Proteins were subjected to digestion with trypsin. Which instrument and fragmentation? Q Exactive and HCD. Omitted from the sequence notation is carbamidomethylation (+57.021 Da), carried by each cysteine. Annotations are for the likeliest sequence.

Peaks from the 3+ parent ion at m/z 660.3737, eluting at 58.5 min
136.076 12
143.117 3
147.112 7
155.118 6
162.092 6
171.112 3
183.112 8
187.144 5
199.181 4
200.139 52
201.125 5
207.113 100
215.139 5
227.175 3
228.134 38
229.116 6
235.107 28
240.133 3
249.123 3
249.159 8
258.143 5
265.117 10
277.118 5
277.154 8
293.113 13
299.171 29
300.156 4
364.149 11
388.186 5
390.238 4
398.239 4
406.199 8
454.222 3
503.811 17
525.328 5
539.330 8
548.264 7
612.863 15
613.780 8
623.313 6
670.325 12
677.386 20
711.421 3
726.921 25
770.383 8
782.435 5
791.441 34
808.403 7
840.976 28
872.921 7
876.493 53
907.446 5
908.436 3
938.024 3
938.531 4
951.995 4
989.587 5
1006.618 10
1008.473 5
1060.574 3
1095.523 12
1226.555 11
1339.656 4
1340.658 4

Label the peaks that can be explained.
[(876.493, "y16^2"), (200.139, "a2"), (228.134, "b2"), (791.441, "y14^2"), (299.171, "b3"), (840.976, "y15^2"), (726.921, "y13^2"), (677.386, "y12^2"), (503.811, "y9^2"), (612.863, "y11^2"), (1006.618, "y9"), (539.330, "y10^2"), (229.116, "int VE"), (782.435, "y14-H2O^2"), (525.328, "y4"), (277.118, "int EF"), (201.125, "int VE-CO"), (989.587, "y9-NH3"), (398.239, "b4"), (300.156, "int AVE"), (711.421, "y6"), (143.117, "int AV-CO"), (249.123, "int EF-CO"), (171.112, "int AV")]

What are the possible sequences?
  NIAVEVEFAPVVSVPRPR, probability 0.99

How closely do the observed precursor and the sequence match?
The m/z should be 660.3739 in theory, so the error is -0.4 ppm.

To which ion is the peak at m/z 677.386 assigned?
The m/z 677.386 peak is y12^2, meaning the last 12 residues (EFAPVVSVPRPR), charge 2+.